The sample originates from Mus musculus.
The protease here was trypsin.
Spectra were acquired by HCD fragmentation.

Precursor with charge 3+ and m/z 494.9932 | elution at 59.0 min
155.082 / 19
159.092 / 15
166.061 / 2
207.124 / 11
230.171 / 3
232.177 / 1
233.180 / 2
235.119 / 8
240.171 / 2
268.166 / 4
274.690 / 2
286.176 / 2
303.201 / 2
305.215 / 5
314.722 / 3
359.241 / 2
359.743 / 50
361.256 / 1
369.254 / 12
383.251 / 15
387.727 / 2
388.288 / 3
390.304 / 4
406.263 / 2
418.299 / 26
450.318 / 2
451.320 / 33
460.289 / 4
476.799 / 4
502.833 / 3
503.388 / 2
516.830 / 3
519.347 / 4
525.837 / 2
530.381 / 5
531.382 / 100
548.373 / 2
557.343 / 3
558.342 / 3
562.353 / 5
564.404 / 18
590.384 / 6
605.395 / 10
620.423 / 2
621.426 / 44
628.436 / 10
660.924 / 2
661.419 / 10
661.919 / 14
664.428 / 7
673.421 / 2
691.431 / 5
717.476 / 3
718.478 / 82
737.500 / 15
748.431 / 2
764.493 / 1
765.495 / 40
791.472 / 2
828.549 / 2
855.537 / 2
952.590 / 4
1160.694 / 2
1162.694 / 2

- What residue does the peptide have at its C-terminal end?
  Lysine, K.

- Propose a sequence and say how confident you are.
  1. (+304.21)-LLPHPGLK(+304.21) 99%

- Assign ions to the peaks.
  b2 = 531.382 | y4 = 718.478 | y4^2 = 359.743 | y3 = 621.426 | b4 = 765.495 | y1 = 451.320 | b1 = 418.299 | int(PG) = 155.082 | y2 = 564.404 | a4 = 737.500 | b4^2 = 383.251 | int(PH-CO) = 207.124 | b3 = 628.436 | int(PH) = 235.119 | whole tag = 305.215 | int(PGL) = 268.166 | b6^2 = 460.289 | a1 = 390.304 | y6 = 952.590 | y6^2 = 476.799 | b7^2 = 516.830 | a2 = 503.388 | y5 = 855.537